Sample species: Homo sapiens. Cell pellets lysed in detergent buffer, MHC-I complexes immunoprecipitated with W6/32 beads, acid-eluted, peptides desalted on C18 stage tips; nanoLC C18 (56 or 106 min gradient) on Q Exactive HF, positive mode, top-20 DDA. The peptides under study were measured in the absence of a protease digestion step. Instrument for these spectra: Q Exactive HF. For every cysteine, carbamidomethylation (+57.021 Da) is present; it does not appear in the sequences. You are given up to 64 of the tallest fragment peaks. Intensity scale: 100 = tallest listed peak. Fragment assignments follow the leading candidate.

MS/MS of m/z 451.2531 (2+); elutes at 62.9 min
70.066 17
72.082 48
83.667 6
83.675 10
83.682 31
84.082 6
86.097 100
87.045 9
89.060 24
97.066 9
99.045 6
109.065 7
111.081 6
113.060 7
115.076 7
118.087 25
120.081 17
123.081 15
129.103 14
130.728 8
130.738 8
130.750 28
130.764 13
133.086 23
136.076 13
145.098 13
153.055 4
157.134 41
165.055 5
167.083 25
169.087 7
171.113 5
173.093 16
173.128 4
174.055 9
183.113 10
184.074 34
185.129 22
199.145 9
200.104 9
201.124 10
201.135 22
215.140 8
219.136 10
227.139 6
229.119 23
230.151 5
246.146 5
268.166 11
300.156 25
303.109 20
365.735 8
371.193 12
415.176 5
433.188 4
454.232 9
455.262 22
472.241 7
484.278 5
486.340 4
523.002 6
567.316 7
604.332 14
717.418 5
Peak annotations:
| m/z | ion |
|---|---|
| 118.087 | y1 +V |
| 246.146 | y2 +Q |
| 185.129 | b2 +LA |
| 300.156 | b3 +D |
| 484.278 | b5 +LA |
| 229.119 | y2-NH3 |
| 472.241 | y5-NH3 |
| 567.316 | b6-H2O |
| 157.134 | a2 |
| 371.193 | int ADLA |
| 72.082 | V immonium |
| 86.097 | L/I immonium |
ID: LADLATAQV
Confidence: medium
Could also be: AVEALTALN [very low]
Measured neutral mass: 900.492 Da